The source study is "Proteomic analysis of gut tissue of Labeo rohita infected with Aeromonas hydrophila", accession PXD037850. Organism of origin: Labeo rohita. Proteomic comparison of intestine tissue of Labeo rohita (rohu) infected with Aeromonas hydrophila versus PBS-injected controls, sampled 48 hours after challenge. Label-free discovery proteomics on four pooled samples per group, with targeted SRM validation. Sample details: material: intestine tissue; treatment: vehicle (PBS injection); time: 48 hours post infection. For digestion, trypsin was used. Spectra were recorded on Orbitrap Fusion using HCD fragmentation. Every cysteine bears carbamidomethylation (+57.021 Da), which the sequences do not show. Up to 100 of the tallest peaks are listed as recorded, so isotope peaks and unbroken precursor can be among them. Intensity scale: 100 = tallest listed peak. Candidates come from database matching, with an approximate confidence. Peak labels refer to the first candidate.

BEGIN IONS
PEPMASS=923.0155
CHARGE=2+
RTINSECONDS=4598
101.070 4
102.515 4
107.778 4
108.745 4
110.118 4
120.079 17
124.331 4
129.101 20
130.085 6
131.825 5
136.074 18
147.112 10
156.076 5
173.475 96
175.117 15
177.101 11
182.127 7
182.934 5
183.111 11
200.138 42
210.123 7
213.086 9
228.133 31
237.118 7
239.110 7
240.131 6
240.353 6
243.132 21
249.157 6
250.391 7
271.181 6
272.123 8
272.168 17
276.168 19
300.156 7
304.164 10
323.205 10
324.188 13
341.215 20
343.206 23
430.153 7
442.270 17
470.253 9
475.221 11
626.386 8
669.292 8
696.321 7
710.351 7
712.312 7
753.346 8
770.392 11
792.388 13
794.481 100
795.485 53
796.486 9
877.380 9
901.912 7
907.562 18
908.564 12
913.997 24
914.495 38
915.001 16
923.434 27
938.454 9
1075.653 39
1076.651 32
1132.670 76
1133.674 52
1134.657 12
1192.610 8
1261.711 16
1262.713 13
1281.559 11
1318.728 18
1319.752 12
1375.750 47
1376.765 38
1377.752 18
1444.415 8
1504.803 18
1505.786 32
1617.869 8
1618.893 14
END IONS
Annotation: 101.070: a1; 175.117: y1; 200.138: a2; 210.123: b2-H2O; 228.133: b2; 240.131: int PAA; 243.132: int LE; 272.168: y2; 323.205: b3-H2O; 324.188: b3-NH3; 341.215: b3; 343.206: y3; 442.270: y4; 470.253: b4; 626.386: y6; 696.321: b7-NH3; 753.346: b8-NH3; 794.481: y8; 795.485: y8 13C; 796.486: y8 13C2; 907.562: y9; 908.564: y9 13C; 913.997: parent-H2O²⁺; 914.495: parent-NH3²⁺; 915.001: parent-NH3²⁺ 13C; 938.454: b10; 1075.653: y11; 1076.651: y11 13C; 1132.670: y12; 1133.674: y12 13C; 1261.711: y13; 1262.713: y13 13C; 1318.728: y14; 1375.750: y15; 1376.765: y15 13C; 1504.803: y16; 1617.869: y17
Best candidate: QVLEGGEGPALPAALVAPR (99%)
Mods: none
Molecular formula: C82H137N23O25
Mass error: +0.5 ppm
Matched intensity: 62%
Backbone bonds with an ion: 14 of 18
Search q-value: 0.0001